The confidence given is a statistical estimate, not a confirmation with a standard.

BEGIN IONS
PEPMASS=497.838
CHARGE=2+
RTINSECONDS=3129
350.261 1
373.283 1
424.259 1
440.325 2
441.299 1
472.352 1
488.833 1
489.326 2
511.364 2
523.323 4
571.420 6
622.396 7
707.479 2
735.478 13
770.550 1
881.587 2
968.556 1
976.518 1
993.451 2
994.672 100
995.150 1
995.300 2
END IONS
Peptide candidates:
- (-17.03)-QIAKVVIKI | very strong, 99%
PTMs: cyclisation to pyroglutamate on the N-terminus | Calculated mass: 993.6587 Da | Share of listed intensity explained: 93% | Backbone bonds with an ion: 6 of 8 | Protein: MYND-type zinc finger-containing chromatin reader ZMYND8 (ZMYND8, Q9ULU4) | Protein positions: 236-244 | Species: Homo sapiens | Observed mass: 993.661 Da | Residues the ladder does not order: Q1-I2, K8-I9
Ions assigned:
ion	m/z
y6++	350.261
y3+	373.283
b4+	424.259
internal-KVVI	440.325
y4+	472.352
prec-H2O++	488.833
prec-NH3++	489.326
b5+	523.323
y5+	571.420
b6+	622.396
a7+	707.479
b7+	735.478
y7+	770.550
prec+	994.672

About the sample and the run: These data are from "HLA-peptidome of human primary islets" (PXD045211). Species: Homo sapiens. Experimental condition: material: pancreatic islets; clinical group: non-diabetic donor; treatment: none (untreated); extract: HLA class I-bound peptides (W6/32 immunoprecipitation). The peptides were not produced by a protease digestion step. Instrument for these spectra: timsTOF SCP.